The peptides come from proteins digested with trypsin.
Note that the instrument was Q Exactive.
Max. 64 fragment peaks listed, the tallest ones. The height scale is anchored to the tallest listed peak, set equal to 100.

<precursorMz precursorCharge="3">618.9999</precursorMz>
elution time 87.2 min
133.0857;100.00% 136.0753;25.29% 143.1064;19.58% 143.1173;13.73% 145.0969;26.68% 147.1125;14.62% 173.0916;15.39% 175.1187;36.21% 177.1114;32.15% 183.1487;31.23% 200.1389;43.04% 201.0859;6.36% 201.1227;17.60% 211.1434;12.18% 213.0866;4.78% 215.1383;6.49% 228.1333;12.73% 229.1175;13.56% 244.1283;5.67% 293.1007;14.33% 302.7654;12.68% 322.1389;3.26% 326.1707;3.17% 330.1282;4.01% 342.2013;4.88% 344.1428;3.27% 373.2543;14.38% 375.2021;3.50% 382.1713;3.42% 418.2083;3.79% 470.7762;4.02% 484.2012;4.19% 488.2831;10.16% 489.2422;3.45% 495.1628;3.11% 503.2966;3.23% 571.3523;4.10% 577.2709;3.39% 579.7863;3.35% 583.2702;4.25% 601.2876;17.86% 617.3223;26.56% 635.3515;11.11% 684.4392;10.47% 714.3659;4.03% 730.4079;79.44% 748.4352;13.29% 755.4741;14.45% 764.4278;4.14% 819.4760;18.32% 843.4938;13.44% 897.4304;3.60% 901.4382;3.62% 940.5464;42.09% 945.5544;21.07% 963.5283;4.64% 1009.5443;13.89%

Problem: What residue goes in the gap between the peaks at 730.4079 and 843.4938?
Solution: The two peaks differ by 113.0859; this matches leucine or isoleucine (L/I), residue mass 113.0841.

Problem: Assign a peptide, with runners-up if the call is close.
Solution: TAAEEVLSNPIIEDVVR
ID confidence: 0.99
Alternative assignments: none close

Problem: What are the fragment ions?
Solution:
- y1 +R, 175.1187
- y3 +VV, 373.2543
- y4 +D, 488.2831
- y5 +E, 617.3223
- y6 +I, 730.4079
- y7 +I, 843.4938
- y8 +P, 940.5464
- y8^2, 470.7762
- b2 +TA, 173.0916
- b3 +A, 244.1283
- b6 +EEV, 601.2876
- b7 +L, 714.3659
- b5-H2O, 484.2012
- b6-H2O, 583.2702
- b9-H2O, 897.4304
- a2, 145.0969
- int. AEE, 330.1282
- int. EVL, 342.2013
- int. EDV, 344.1428

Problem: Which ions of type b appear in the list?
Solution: b2, b3, b6 and b7.

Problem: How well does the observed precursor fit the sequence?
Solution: The mass error is +2.4 ppm, as the calculated m/z is 618.9984.

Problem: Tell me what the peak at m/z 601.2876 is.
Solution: m/z 601.2876 is b6: the first 6 residues (TAAEEV), charge 1+.

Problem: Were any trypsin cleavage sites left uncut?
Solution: None.